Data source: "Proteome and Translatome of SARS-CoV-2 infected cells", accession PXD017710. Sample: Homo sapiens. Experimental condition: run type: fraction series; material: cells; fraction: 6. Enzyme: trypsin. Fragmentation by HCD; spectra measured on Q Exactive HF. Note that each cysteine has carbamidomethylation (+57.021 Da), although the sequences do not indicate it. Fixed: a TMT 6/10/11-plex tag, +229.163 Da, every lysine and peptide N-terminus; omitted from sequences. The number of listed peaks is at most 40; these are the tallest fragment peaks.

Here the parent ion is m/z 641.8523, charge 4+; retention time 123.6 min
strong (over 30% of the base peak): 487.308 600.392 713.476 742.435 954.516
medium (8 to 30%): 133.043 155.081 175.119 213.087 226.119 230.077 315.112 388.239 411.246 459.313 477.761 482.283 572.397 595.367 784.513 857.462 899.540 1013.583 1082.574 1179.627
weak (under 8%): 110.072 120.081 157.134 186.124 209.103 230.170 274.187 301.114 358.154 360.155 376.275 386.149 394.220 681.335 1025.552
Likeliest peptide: GTVLLADNVICPGAPDFLAHVR
Reliability: secure, 99%
Elemental formula: C112[13C]4H187N30[15N]O32S; Calculated mass: 2563.3784 Da; Matched intensity: 97%; Cleavages seen: 18 of 21; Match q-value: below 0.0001; Species: Homo sapiens; Residues whose order the peaks leave open: G1-T2, V9-C11
Fragment matches:
- y1+, 175.119
- y2+, 274.187
- y3+, 411.246
- y4+, 482.283
- y5+, 595.367
- y6+, 742.435
- y7+, 857.462
- y8+, 954.516
- y8++, 477.761
- y9+, 1025.552
- y10+, 1082.574
- y11+, 1179.627
- b2+, 388.239
- b3+, 487.308
- b4+, 600.392
- b5+, 713.476
- b6+, 784.513
- b7+, 899.540
- b8+, 1013.583
- y3-NH3+, 394.220
- a3+, 459.313
- a4+, 572.397
- int PG, 155.081
- int AH, 209.103
- int PD, 213.087
- int PGA, 226.119
- int DN, 230.077
- int ADN, 301.114
- int CPG, 315.112
- int PDF, 360.155
- int CPGA, 386.149
- int PDFLAH, 681.335
- immonium H, 110.072
- immonium F, 120.081
- immonium C(cam), 133.043
- whole tag, 230.170